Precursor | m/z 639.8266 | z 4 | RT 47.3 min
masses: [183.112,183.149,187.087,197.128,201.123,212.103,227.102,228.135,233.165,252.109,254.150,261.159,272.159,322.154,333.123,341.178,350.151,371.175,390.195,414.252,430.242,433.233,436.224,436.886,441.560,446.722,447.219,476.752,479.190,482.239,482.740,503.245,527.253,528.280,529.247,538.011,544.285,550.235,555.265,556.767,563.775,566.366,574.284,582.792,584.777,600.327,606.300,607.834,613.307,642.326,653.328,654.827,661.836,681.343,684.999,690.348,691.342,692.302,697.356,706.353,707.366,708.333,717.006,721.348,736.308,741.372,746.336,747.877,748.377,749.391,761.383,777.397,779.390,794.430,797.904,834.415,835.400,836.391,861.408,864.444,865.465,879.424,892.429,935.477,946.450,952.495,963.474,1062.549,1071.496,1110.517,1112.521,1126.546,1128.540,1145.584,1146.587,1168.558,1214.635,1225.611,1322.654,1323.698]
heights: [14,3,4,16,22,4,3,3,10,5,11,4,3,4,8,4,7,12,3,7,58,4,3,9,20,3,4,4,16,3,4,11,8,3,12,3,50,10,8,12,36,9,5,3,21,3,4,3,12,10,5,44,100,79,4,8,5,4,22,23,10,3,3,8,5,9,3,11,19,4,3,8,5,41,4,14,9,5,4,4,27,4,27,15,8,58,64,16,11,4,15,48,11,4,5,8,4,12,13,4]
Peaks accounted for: 430.242 = y4, 544.285 = y5, 681.343 = y6, 341.178 = y6²⁺, 794.430 = y7, 865.465 = y8, 433.233 = y8²⁺, 952.495 = y9, 476.752 = y9²⁺, 1126.546 = y10, 563.775 = y10²⁺, 1225.611 = y11, 613.307 = y11²⁺, 1322.654 = y12, 661.836 = y12²⁺, 441.560 = y12³⁺, 697.356 = y13²⁺, 747.877 = y14²⁺, 414.252 = b3, 706.353 = b5, 892.429 = b6, 446.722 = b6²⁺, 963.474 = b7, 482.239 = b7²⁺, 1062.549 = b8, 527.253 = y5-NH3, 777.397 = y7-NH3, 935.477 = y9-NH3, 555.265 = y10-NH3²⁺, 653.328 = y12-NH3²⁺, 946.450 = b7-NH3, 1145.584 = b9-H2O, 707.366 = b12-NH3²⁺, 864.444 = a6, 183.112 = int. VT-H2O, 197.128 = int. PV, 201.123 = int. VT, 212.103 = int. NP, 252.109 = int. HN, 254.150 = int. AVT-H2O, 272.159 = int. AVT, 322.154 = int. WY-CO, 333.123 = int. C[Propionamide]SA, 350.151 = int. WY, 371.175 = int. PVC[Propionamide], 479.190 = int. WYE, 529.247 = int. PVC[Propionamide]SA, 642.326 = int. PVC[Propionamide]SAI, 447.219 = b6²⁺ isotope, 482.740 = b7²⁺ isotope, 748.377 = y14²⁺ isotope, 1146.587 = b9-H2O isotope
Possible sequences: {"KVWYEWAVTAPVC[Propionamide]SAIHNPTGR": "highly likely, 90%"}
PTMs: propionamide on C13; Formula: C117H174N32O31S; Mass error: +1.2 ppm; Intensity explained: 75%; Source protein: Protein arginine N-methyltransferase 5 (PRMT5, O14744); Species: Homo sapiens; Observed mass: 2555.277 Da; Order not fixed by the main ion series: K1-W3, Y4-E5, P19-R22

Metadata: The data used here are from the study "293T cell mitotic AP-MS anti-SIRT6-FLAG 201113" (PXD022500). organism=Homo sapiens. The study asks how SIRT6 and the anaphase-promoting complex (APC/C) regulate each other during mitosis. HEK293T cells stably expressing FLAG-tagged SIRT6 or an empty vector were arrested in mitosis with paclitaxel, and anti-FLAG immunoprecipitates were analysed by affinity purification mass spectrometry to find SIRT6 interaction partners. Experimental condition: strain: HEK293T; material: cells; treatment: paclitaxel (mitotic arrest); time: mitosis; medium: DMEM with 10% fetal bovine serum; extract: anti-FLAG immunoprecipitation, in-gel digest. Proteins were subjected to digestion with trypsin. Spectra were recorded on Q Exactive HF using HCD fragmentation.